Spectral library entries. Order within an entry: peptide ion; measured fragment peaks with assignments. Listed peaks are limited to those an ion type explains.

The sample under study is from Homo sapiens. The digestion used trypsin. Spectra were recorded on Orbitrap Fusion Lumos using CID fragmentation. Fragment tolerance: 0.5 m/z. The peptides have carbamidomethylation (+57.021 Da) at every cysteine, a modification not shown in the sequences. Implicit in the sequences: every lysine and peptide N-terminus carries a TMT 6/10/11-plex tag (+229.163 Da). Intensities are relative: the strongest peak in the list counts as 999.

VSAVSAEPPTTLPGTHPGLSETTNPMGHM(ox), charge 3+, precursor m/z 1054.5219
(586.4,94) b4
(588.2,123) y5
(673.5,68) b5
(744.4,87) b6
(873.6,999) b7
(874.7,108) b7 isotope
(879.0,107) b16-H2O++
(888.0,167) b16++
(890.7,139) y17++
(1015.5,88) y9-H2O
(1021.6,84) b19++
(1145.1,554) y22++
(1233.6,143) y11
(1245.0,56) y24++
(1251.8,77) b11-H2O
(1269.7,44) b11
(1278.8,144) b24-H2O++
(1287.8,420) b24++
(1290.6,60) y12
(1338.4,102) y26++
(1373.8,49) y27++
(1382.9,272) b12
(1383.8,51) b12 isotope
(1387.6,451) y13
(1401.8,91) b26++
(1417.2,109) y28++
(1775.0,48) b16
(1779.8,260) y17
Assignment confidence: 85%
Runners-up: VSAVSAEPPTTLPGTHPGLSETTNPM(ox)GHM, 15%

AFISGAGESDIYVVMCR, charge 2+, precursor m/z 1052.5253
(301.2,136) b1
(420.2,143) a2
(448.3,513) b2
(466.1,71) y3
(533.3,254) a3
(561.3,542) b3
(562.3,160) b3 isotope
(565.3,220) y4
(566.3,83) y4 isotope
(648.4,358) b4
(649.4,113) b4 isotope
(664.3,96) y5
(687.5,75) b5-H2O
(705.5,166) b5
(748.5,177) a6
(776.6,307) b6
(777.5,190) b6 isotope
(827.3,223) y6
(833.5,158) b7
(940.5,999) y7
(962.5,351) b8
(963.5,256) b8 isotope
(1142.5,316) y9
(1146.6,139) b10-H2O
(1147.7,86) b10-H2O isotope
(1164.6,817) b10
(1165.6,670) b10 isotope
(1271.6,87) y10
(1277.6,152) b11
(1328.7,237) y11
(1399.6,202) y12
(1400.6,203) y12 isotope
(1440.6,112) b12
(1456.6,371) y13
(1526.8,71) y14-NH3
(1539.7,130) b13
(1543.7,499) y14
(1638.9,101) b14
(1656.9,120) y15
Assignment confidence: 99%